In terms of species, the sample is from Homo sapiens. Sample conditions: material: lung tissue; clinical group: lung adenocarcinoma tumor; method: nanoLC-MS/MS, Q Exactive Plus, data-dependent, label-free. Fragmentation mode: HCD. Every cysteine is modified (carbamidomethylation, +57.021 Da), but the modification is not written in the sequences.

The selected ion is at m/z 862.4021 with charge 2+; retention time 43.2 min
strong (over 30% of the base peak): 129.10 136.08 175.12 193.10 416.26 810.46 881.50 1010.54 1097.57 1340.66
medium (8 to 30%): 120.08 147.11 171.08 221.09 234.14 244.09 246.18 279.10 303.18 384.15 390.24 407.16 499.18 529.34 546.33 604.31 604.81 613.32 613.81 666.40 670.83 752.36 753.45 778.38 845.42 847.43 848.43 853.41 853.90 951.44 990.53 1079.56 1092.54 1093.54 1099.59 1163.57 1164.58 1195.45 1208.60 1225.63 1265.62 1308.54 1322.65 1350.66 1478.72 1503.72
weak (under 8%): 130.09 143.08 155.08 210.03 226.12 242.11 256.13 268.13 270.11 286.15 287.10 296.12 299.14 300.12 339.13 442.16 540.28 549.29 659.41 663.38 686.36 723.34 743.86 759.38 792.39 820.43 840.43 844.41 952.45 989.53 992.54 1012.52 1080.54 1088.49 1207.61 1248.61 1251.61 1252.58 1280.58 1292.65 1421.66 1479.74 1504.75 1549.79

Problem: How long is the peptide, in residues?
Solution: 15 amino acid residues.

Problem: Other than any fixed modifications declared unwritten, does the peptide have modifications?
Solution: Reportable modification: yes; deamidation on N4.

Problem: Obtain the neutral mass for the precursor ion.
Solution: The value is 1722.790 Da, the product of (m/z − 1.00728) and 2.

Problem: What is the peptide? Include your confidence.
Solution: {"GYYN(deam)QSEAGSHIIQR": "99%"}

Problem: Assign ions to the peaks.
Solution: immonium Y (136.08), y1 (175.12), a2 (193.10), b2 (221.09), N(deam)Q internal (244.09), YN(deam) internal (279.10), y2-NH3 (286.15), y2 (303.18), b3 (384.15), YN(deam)Q internal (407.16), y3 (416.26), YYN(deam) internal (442.16), b4 (499.18), y4 (529.34), y10-H2O²⁺ (540.28), y10²⁺ (549.29), y11-H2O²⁺ (604.31), y11-NH3²⁺ (604.81), y11²⁺ (613.32), y5 (666.40), y12²⁺ (670.83), y13-NH3²⁺ (743.86), y13²⁺ (752.36), y7 (810.46), parent-H2O²⁺ (853.41), parent-H2O²⁺ M+1 (853.90), y8 (881.50), y9 (1010.54), y10-H2O (1079.56), y10-NH3 (1080.54), y10 (1097.57), y11-H2O (1207.61), y11-NH3 (1208.60), y11 (1225.63), b12 (1308.54), y12-H2O (1322.65), y12 (1340.66), y13 (1503.72)

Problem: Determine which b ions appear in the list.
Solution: b2, b3, b4 and b12.

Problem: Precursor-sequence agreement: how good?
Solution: Taking 862.4054 as the calculated m/z, the error equals -3.8 ppm.

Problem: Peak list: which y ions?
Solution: y1, y2, y3, y4, y5, y7, y8, y9, y10, y11, y12 and y13.

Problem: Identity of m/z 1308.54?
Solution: The peak at m/z 1308.54 is the ion b12, which here means the first 12 residues (GYYNQSEAGSHI), charge 1+.